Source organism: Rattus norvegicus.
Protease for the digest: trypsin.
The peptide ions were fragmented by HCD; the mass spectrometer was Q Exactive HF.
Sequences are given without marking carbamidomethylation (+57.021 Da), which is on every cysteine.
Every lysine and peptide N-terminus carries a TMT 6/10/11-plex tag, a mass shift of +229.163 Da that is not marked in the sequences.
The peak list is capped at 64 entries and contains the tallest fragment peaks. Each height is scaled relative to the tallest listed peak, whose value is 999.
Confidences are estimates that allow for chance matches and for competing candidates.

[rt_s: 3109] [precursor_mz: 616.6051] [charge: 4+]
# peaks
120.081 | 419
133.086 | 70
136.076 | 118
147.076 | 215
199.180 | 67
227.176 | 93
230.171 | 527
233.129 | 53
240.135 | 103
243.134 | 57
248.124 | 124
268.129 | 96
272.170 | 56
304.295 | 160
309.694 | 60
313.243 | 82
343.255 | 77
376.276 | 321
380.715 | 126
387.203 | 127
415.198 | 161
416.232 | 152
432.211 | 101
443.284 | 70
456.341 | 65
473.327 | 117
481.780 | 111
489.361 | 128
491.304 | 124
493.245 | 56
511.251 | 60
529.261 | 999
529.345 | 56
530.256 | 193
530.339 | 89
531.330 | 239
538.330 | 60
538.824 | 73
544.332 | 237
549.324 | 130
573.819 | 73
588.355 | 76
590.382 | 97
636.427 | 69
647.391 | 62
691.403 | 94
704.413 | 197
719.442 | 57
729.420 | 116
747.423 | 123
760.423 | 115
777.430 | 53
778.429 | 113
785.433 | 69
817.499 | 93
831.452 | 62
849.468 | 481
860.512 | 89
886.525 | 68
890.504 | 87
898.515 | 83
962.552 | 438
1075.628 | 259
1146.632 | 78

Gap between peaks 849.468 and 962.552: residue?
The spacing comes out at 113.084. That corresponds to leucine or isoleucine (L/I), residue mass 113.084.

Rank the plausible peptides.
1. VNTFSALLLEPYKPPSTQ (confidence 0.99)

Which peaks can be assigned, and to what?
imm(F) (120.081), imm(Y) (136.076), y(1) (147.076), internal LL-CO (199.180), internal LL (227.176), whole tag (230.171), internal LE (243.134), y(2) (248.124), y(4) (432.211), b(2) (443.284), y(5)-H2O (511.251), y(5) (529.261), b(3) (544.332), y(8)^2+ (573.819), b(4) (691.403), internal EPYK (747.423), b(5)-H2O (760.423), b(5) (778.429), b(6)-H2O (831.452), b(6) (849.468), y(6) (886.525), b(7) (962.552), b(8) (1075.628), y(8) (1146.632)

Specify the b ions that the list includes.
b2, b3, b4, b5, b6, b7 and b8.

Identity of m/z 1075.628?
Ion b(8) is the peak at m/z 1075.628: the first 8 residues (VNTFSALL), charge 1+.

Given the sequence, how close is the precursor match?
The calculated m/z comes out at 616.6029, for an error of +3.5 ppm.